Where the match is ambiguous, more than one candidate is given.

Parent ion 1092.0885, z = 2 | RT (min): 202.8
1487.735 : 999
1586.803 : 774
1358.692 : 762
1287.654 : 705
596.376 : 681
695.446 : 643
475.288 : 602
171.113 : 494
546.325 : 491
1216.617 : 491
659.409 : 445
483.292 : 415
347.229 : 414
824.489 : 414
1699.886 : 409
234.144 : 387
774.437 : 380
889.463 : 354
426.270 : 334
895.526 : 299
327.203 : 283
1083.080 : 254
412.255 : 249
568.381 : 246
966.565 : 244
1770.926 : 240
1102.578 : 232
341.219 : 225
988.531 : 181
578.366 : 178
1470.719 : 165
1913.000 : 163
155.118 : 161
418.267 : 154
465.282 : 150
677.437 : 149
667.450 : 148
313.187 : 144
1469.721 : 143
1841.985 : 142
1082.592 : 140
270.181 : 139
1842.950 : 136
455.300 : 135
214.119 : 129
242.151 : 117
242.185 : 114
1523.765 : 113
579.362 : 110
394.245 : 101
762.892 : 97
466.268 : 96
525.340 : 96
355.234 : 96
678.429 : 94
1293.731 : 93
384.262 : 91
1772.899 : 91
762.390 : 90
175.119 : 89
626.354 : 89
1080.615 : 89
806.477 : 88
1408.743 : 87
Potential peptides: {"[+43.0058]-KVAAALVEAANNVDDLAGALSK": "90%"}
Mods: carbamylation on the N-terminus
Molecular formula: C93H159N27O33
Calculated monoisotopic mass: 2182.1594 Da
Mass error: +1.4 ppm
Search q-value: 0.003
Measured neutral mass: 2182.162 Da
Residues whose order the peaks leave open: K1-V2, S21-K22
Fragment ions: y_2 at 234.144, y_3 at 347.229, y_4 at 418.267, y_5 at 475.288, y_6 at 546.325, y_7 at 659.409, y_8 at 774.437, y_9 at 889.463, y_10 at 988.531, y_11 at 1102.578, y_12 at 1216.617, y_13 at 1287.654, y_14 at 1358.692, y_15 at 1487.735, y_16 at 1586.803, y_17 at 1699.886, y_18 at 1770.926, y_20 at 1913.000, b_15^2 at 762.892, y_15-18 at 1469.721, y_15-17 at 1470.719, b_6-18 at 579.362, b_7-18 at 678.429, precursor-18^2 at 1083.080, int VA at 171.113, int NV at 214.119, int VAA at 242.151, int VAAA at 313.187, int AAAL at 327.203, int AALV at 355.234

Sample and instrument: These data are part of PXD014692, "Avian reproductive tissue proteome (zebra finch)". The sample was sourced from Taeniopygia guttata. Conditions of this sample: run type: fraction series; extract: RIPA buffer protein extract, SDS-PAGE in-gel tryptic digest. Peptides were produced with trypsin as the protease. Acquisition details: instrument Q Exactive, fragmentation HCD.